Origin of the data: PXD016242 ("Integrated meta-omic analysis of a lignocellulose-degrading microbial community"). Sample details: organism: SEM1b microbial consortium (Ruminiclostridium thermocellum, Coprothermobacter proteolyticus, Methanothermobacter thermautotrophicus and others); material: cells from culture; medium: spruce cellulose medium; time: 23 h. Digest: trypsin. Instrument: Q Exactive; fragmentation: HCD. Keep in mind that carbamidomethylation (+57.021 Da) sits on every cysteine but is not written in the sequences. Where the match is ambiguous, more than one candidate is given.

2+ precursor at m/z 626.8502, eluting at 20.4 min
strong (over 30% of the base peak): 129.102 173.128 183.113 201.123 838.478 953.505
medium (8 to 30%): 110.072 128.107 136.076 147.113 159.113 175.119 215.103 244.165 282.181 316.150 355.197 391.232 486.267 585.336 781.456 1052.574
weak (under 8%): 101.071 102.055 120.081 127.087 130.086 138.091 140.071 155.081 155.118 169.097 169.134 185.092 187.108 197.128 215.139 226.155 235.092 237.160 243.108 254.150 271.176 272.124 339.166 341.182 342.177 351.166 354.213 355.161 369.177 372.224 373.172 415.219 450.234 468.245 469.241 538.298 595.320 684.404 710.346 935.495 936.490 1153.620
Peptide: VTVDGPVVNQPK
Probability: 99%
Alternatives: none found
Mods: none | Formula: C55H93N15O18 | Precursor mass error: +2.8 ppm | Explained intensity: 80% | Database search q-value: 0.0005 | From protein: Ion-translocating oxidoreductase complex subunit C (rnfC, L7VRW4) | Organism: Thermoclostridium stercorarium | Precursor neutral mass: 1251.686 Da | Order not shown by the fragments: none
Ions assigned:
101.07: Q immonium
127.09: internal-GP-28
129.10: y1-18
130.09: y1-17
147.11: y1
155.08: internal-GP
169.13: internal-PV-28
173.13: a2
183.11: b2-18
187.11: internal-VD-28
197.13: internal-PV
201.12: b2
215.10: internal-VD
226.16: y2-18
243.11: internal-NQ
244.17: y2
254.15: internal-GPV
272.12: internal-VDG
282.18: b3-18
316.15: internal-TVD
342.18: internal-VNQ
354.21: y3-18
355.20: y3-17
369.18: internal-VDGP
372.22: y3
373.17: internal-TVDG
391.23: y7^2
415.22: b4
469.24: y4-17
486.27: y4
538.30: internal-PVVNQ
585.34: y5
684.40: y6
781.46: y7
838.48: y8
935.50: y9-18
936.49: y9-18 13C
953.51: y9
1052.57: y10
1153.62: y11